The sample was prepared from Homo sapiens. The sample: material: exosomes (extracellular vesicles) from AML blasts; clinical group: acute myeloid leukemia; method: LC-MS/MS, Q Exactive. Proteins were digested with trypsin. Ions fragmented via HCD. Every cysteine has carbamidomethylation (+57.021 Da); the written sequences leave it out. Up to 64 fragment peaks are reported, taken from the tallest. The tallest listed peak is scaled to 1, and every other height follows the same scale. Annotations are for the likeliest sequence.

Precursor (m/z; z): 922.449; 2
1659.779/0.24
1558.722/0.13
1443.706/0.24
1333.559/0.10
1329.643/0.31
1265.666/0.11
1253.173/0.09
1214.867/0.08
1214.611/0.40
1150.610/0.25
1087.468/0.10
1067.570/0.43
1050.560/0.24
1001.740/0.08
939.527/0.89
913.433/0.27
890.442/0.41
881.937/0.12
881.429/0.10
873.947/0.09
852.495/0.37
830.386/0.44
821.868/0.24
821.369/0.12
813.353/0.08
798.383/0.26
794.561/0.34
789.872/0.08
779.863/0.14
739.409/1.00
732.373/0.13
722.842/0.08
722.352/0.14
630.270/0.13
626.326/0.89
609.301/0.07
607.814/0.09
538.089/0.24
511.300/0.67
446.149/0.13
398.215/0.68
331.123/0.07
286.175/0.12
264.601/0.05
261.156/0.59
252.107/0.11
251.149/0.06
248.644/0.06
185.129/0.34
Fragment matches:
| m/z | ion |
|---|---|
| 261.156 | y2 |
| 398.215 | y3 |
| 511.300 | y4 |
| 626.326 | y5 |
| 739.409 | y6 |
| 852.495 | y7 |
| 939.527 | y8 |
| 1067.570 | y9 |
| 1214.611 | y10 |
| 607.814 | y10^2+ |
| 1329.643 | y11 |
| 1443.706 | y12 |
| 722.352 | y12^2+ |
| 1558.722 | y13 |
| 779.863 | y13^2+ |
| 1659.779 | y14 |
| 830.386 | y14^2+ |
| 185.129 | b2 |
| 286.175 | b3 |
| 630.270 | b6 |
| 609.301 | y5-NH3 |
| 1050.560 | y9-NH3 |
| 798.383 | y14-CH4SO^2+ |
| 821.369 | y14-H2O^2+ |
| 821.868 | y14-NH3^2+ |
| 1087.468 | b10-H2O |
| 890.442 | prec-CH4SO^2+ |
| 913.433 | prec-H2O^2+ |
| 251.149 | internal-LH |
| 252.107 | internal-HN |
| 331.123 | internal-TDN |
| 446.149 | internal-TDND |
Peptide: AITDNDM[+15.9949]QSILDLHNK [very strong]
Mods: oxidation on M7; Bonds covered: 13 of 15; Protein match: Cysteine-rich secretory protein LCCL domain-containing 1 (CRISPLD1, Q9H336); Protein positions: 56-71; Organism: Homo sapiens; Observed mass: 1842.883 Da; Order not fixed by the main ion series: A1-I2, N15-K16